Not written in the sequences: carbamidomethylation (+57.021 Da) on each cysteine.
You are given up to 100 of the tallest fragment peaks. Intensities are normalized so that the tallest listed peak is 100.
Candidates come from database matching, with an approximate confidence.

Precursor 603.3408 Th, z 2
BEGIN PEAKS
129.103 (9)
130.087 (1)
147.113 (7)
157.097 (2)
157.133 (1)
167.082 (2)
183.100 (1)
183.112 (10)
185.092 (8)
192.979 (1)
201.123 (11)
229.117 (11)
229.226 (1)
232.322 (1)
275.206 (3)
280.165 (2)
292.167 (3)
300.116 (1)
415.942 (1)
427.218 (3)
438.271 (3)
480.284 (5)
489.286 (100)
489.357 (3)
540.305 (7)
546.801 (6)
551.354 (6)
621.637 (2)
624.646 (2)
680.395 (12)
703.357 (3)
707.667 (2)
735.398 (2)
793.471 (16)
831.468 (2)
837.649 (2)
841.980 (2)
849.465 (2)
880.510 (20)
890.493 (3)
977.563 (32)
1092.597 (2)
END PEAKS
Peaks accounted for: 489.286: y8^2, 977.563: y8, 880.510: y7, 793.471: y6, 680.395: y5, 201.123: a2, 229.117: b2, 129.103: y1-H2O, 185.092: PS internal, 147.113: y1, 540.305: PSLEI internal, 551.354: y4, 546.801: y9^2, 480.284: y8-H2O^2, 438.271: y3, 427.218: PSLE internal, 275.206: y2, 292.167: YK internal, 1092.597: y9, 157.097: PS-CO internal, 167.082: PS-H2O internal, 130.087: y1-NH3, 300.116: DPS internal
Best candidate: LDPSLEIYKK
Confidence: 99%
Mods: none; Molecular formula: C56H92N12O17; Mass error: -2.7 ppm; Share of listed intensity explained: 86%; Bond coverage: 9 of 9; Source protein: Coiled-coil domain-containing protein 134 (CCDC134, Q9H6E4); Residues: 28-37; Protein's organism: Homo sapiens; Neutral mass: 1204.667 Da; Residues the ladder does not order: none

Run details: The sample derives from Homo sapiens. Fragment ions were generated by HCD.